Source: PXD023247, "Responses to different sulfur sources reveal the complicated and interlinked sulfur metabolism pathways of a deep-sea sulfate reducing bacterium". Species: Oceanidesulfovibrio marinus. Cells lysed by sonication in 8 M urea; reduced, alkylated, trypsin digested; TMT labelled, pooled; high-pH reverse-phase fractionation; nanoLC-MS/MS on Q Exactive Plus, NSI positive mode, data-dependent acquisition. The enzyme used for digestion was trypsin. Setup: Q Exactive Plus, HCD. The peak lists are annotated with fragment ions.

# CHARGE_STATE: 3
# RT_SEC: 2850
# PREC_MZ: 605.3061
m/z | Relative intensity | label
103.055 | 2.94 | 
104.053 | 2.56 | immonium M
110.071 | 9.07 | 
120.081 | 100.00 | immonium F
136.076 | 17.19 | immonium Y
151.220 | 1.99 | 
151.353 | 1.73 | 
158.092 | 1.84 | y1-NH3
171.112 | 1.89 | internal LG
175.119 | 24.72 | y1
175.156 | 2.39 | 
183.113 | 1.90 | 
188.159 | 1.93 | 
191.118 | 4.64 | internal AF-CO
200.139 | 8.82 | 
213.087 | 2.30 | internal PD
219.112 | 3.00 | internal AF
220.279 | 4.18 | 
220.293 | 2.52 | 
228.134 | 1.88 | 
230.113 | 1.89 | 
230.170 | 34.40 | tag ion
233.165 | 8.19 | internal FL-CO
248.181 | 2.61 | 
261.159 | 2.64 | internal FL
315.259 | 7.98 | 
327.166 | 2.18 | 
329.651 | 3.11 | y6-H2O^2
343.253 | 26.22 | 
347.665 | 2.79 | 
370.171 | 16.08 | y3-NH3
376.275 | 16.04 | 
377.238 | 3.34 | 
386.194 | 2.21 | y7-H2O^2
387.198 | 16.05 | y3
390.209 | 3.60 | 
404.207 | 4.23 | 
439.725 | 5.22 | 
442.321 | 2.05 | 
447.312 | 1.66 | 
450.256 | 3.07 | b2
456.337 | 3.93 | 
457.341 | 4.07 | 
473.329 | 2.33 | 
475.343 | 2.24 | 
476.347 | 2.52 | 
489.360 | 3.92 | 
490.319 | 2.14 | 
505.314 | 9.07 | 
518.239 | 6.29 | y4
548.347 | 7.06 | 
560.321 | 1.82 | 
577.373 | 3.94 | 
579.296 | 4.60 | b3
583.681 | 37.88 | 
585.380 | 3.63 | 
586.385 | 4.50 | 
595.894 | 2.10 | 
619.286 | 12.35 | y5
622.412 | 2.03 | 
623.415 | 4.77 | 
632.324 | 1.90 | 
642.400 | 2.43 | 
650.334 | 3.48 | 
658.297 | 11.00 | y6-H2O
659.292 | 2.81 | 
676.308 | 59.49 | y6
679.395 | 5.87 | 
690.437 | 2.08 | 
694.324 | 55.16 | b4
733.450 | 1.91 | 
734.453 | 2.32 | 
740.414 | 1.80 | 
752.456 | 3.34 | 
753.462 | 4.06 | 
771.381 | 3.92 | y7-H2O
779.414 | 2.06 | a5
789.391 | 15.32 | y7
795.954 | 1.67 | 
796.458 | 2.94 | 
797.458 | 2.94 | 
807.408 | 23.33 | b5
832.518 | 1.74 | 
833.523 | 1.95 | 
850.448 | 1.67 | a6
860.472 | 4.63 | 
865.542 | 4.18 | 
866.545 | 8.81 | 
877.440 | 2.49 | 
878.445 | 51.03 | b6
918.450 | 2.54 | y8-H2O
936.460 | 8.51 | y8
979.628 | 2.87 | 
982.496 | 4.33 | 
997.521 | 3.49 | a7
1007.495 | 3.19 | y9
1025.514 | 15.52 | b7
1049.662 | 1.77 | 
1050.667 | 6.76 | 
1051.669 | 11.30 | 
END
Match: [TMT6plex]-GYEDIAFLGTMPDR - 0.99
Molecular formula: C78[13C]4H125N18[15N]O25S; Monoisotopic mass: 1812.8919 Da; Precursor mass error: +2.5 ppm; Explained intensity: 63%; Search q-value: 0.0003; Precursor neutral mass: 1812.896 Da